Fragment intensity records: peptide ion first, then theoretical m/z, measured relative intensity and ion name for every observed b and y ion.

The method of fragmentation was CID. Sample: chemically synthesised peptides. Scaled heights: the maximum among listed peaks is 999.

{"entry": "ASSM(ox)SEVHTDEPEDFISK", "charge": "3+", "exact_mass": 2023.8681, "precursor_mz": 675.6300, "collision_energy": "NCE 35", "mzs": [234.145, 347.229, 393.144, 418.213, 473.700, 482.735, 494.297, 531.214, 540.248, 590.772, 595.735, 609.324, 644.262, 659.302, 708.287, 708.783, 738.367, 766.296, 773.357, 816.873, 835.420, 839.831, 890.391, 896.373, 933.907, 939.889, 946.393, 964.462, 977.423, 1061.420, 1079.489, 1180.537, 1190.463], "intensities": [15, 30, 45, 432, 45, 30, 89, 104, 15, 75, 388, 134, 75, 119, 15, 432, 45, 45, 194, 791, 417, 30, 373, 45, 999, 746, 30, 149, 119, 30, 45, 60, 60], "assignment": ["y2", "y3", "b4", "y7^2+", "b9^2+", "y8^2+", "y4", "b10^2+", "y9^2+", "y10^2+", "b11^2+", "y5", "b12^2+", "y11^2+", "b7", "b13^2+", "y6", "b14^2+", "y13^2+", "y14^2+", "y7", "b15^2+", "y15^2+", "b16^2+", "y16^2+", "b17^2+", "b9", "y8", "y17^2+", "b10", "y9", "y10", "b11"]}

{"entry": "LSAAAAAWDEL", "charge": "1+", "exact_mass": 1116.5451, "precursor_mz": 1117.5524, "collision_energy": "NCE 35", "mzs": [376.171, 414.235, 485.272, 556.309, 562.251, 633.288, 704.325, 742.388, 775.362, 846.399, 857.415, 917.436, 986.458, 1004.468], "intensities": [20, 50, 150, 300, 70, 120, 190, 569, 180, 130, 669, 120, 999, 40], "assignment": ["y3", "b5", "b6", "b7", "y4", "y5", "y6", "b8", "y7", "y8", "b9", "y9", "b10", "y10"]}

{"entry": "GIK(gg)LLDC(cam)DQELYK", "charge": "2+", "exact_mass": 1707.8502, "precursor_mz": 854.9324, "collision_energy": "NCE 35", "mzs": [310.176, 377.727, 398.198, 413.251, 423.260, 457.742, 478.213, 515.255, 526.335, 552.303, 592.269, 639.419, 643.806, 648.811, 680.361, 700.348, 754.446, 769.880, 781.880, 795.388, 826.422, 914.476, 955.419, 1029.503, 1070.446, 1157.562, 1183.530, 1286.604, 1296.614, 1399.689, 1562.752], "intensities": [110, 10, 10, 290, 100, 20, 10, 20, 200, 90, 90, 370, 10, 40, 150, 30, 230, 999, 50, 140, 160, 40, 400, 120, 939, 100, 719, 90, 679, 180, 140], "assignment": ["y2", "b6^2+", "y6^2+", "b3", "y3", "b7^2+", "y7^2+", "b8^2+", "b4", "y4", "y9^2+", "b5", "b10^2+", "y10^2+", "y5", "b11^2+", "b6", "y11^2+", "b12^2+", "y6", "y12^2+", "b7", "y7", "b8", "y8", "b9", "y9", "b10", "y10", "b11", "b12"]}

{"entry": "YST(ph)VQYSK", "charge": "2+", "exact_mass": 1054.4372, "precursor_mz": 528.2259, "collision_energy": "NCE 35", "mzs": [234.145, 251.103, 263.137, 312.671, 397.208, 403.178, 432.117, 446.694, 624.335, 659.244, 805.349, 822.307, 892.381, 909.339], "intensities": [260, 519, 20, 200, 939, 10, 400, 40, 999, 200, 879, 50, 470, 30], "assignment": ["y2", "b2", "y4^2+", "y5^2+", "y3", "y6^2+", "b3", "y7^2+", "y5", "b5", "y6", "b6", "y7", "b7"]}

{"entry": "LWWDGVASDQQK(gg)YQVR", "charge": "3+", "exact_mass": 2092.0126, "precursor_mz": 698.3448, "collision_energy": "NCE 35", "mzs": [300.171, 402.246, 486.250, 565.309, 589.799, 601.277, 633.315, 658.298, 668.834, 718.368, 746.879, 757.367, 804.392, 807.447, 828.404, 897.432, 959.958, 990.472], "intensities": [110, 10, 20, 30, 10, 20, 70, 10, 80, 20, 140, 30, 160, 10, 20, 999, 20, 40], "assignment": ["b2", "y3", "b3", "y4", "y8^2+", "b4", "y9^2+", "b5", "y10^2+", "y11^2+", "y12^2+", "b6", "y13^2+", "y5", "b7", "y14^2+", "b15^2+", "y15^2+"]}

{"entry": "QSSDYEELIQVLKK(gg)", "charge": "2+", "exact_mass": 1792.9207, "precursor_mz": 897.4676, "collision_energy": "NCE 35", "mzs": [261.156, 389.251, 418.157, 502.335, 581.220, 601.403, 607.361, 688.893, 710.263, 729.462, 746.406, 767.393, 789.922, 833.438, 839.305, 842.546, 952.389, 955.630, 1065.474, 1084.672, 1193.532, 1213.715, 1292.600, 1376.778, 1405.685, 1491.805, 1533.780, 1578.837], "intensities": [270, 819, 30, 709, 30, 589, 10, 150, 30, 999, 60, 10, 80, 110, 40, 699, 70, 370, 130, 390, 70, 260, 110, 120, 130, 30, 100, 40], "assignment": ["y1", "y2", "b4", "y3", "b5", "y4", "y9^2+", "y10^2+", "b6", "y5", "y11^2+", "b13^2+", "y12^2+", "y13^2+", "b7", "y6", "b8", "y7", "b9", "y8", "b10", "y9", "b11", "y10", "b12", "y11", "b13", "y12"]}

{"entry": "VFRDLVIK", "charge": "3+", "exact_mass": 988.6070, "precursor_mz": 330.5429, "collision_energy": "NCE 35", "mzs": [130.602, 147.113, 180.136, 247.144, 260.197, 316.182, 359.265, 365.716, 372.242, 445.777, 472.349, 631.356], "intensities": [20, 20, 10, 20, 130, 40, 70, 20, 220, 999, 20, 30], "assignment": ["y2^2+", "y1", "y3^2+", "b2", "y2", "b5^2+", "y3", "b6^2+", "y6^2+", "y7^2+", "y4", "b5"]}

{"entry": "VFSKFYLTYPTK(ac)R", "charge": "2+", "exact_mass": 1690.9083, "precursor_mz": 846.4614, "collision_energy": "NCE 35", "mzs": [334.176, 345.224, 446.272, 462.271, 543.325, 609.340, 679.877, 706.388, 723.393, 772.403, 796.927, 807.436, 885.487, 920.520, 986.535, 1083.583, 1149.598, 1230.652, 1246.651, 1347.698, 1358.747, 1445.779, 1517.804], "intensities": [30, 30, 20, 70, 889, 290, 200, 689, 350, 270, 100, 919, 380, 679, 280, 999, 450, 899, 10, 10, 30, 60, 40], "assignment": ["b3", "y2", "y3", "b4", "y4", "b5", "y10^2+", "y5", "y11^2+", "b6", "y12^2+", "y6", "b7", "y7", "b8", "y8", "b9", "y9", "b10", "b11", "y10", "y11", "b12"]}

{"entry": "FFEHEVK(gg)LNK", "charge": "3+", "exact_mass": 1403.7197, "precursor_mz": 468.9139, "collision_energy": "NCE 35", "mzs": [147.113, 261.156, 295.144, 308.692, 345.648, 358.227, 374.240, 395.182, 422.748, 424.187, 491.277, 516.251, 555.799, 561.246, 572.793, 616.378, 629.333, 629.814, 690.288, 715.446, 789.357, 844.489], "intensities": [20, 60, 170, 40, 30, 40, 130, 30, 20, 20, 120, 130, 999, 50, 50, 120, 519, 559, 40, 40, 80, 30], "assignment": ["y1", "y2", "b2", "y4^2+", "b5^2+", "y5^2+", "y3", "b6^2+", "y6^2+", "b3", "y7^2+", "b7^2+", "y8^2+", "b4", "b8^2+", "y4", "y9^2+", "b9^2+", "b5", "y5", "b6", "y6"]}

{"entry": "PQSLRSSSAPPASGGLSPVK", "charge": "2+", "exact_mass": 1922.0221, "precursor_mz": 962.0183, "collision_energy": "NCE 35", "mzs": [343.234, 430.266, 543.350, 554.791, 582.336, 590.309, 600.372, 633.826, 657.393, 662.336, 669.368, 690.847, 744.425, 747.389, 749.405, 756.400, 790.905, 805.947, 815.462, 839.431, 843.432, 849.463, 888.966, 912.515, 913.492, 914.469, 1009.568, 1011.522, 1080.605, 1108.575, 1167.637, 1179.612, 1254.669, 1266.644, 1323.665, 1341.701, 1380.687, 1493.771, 1497.802, 1580.803, 1697.918, 1776.924], "intensities": [140, 110, 10, 10, 80, 10, 30, 20, 130, 10, 40, 40, 140, 70, 20, 40, 130, 20, 50, 50, 80, 120, 80, 110, 90, 999, 859, 150, 110, 20, 40, 150, 50, 140, 60, 70, 40, 170, 20, 220, 20, 10], "assignment": ["y3", "y4", "y5", "b11^2+", "b5", "b12^2+", "y6", "b13^2+", "y7", "b14^2+", "b6", "b15^2+", "y8", "b16^2+", "y16^2+", "b7", "b17^2+", "y17^2+", "y9", "b18^2+", "b8", "y18^2+", "b19^2+", "y10", "y19^2+", "b9", "y11", "b10", "y12", "b11", "y13", "b12", "y14", "b13", "b14", "y15", "b15", "b16", "y16", "b17", "y18", "b19"]}

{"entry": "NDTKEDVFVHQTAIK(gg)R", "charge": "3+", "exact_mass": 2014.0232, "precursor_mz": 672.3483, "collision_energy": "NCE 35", "mzs": [230.077, 265.674, 331.125, 415.746, 417.257, 459.220, 475.217, 484.275, 524.751, 530.341, 533.809, 588.262, 593.280, 601.378, 607.344, 656.878, 702.426, 703.289, 707.833, 714.391, 743.352, 778.913, 799.894, 802.358, 830.484, 842.960, 893.484, 920.963, 949.426, 950.997, 967.543, 1048.495, 1066.612, 1185.553], "intensities": [117, 50, 50, 50, 83, 33, 183, 666, 83, 216, 83, 50, 383, 400, 166, 999, 732, 516, 100, 400, 83, 533, 50, 83, 583, 283, 250, 50, 117, 67, 183, 250, 33, 50], "assignment": ["b2", "y3^2+", "b3", "y6^2+", "y2", "b4", "b8^2+", "y7^2+", "b9^2+", "y3", "y8^2+", "b5", "b10^2+", "y4", "y9^2+", "y10^2+", "y5", "b6", "b12^2+", "y11^2+", "b13^2+", "y12^2+", "b14^2+", "b7", "y6", "y13^2+", "y14^2+", "b15^2+", "b8", "y15^2+", "y7", "b9", "y8", "b10"]}

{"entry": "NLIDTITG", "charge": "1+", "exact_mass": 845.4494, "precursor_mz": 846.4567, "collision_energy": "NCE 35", "mzs": [341.218, 456.245, 506.246, 557.293, 619.330, 670.377, 771.425], "intensities": [76, 76, 43, 282, 33, 999, 684], "assignment": ["b3", "b4", "y5", "b5", "y6", "b6", "b7"]}

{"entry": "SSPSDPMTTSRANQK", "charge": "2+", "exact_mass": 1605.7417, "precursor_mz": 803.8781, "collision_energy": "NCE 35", "mzs": [474.183, 567.290, 624.804, 703.385, 716.846, 760.362, 905.480, 1133.573], "intensities": [38, 999, 77, 38, 845, 38, 77, 500], "assignment": ["b5", "y10^2+", "y11^2+", "y6", "y13^2+", "y14^2+", "y8", "y10"]}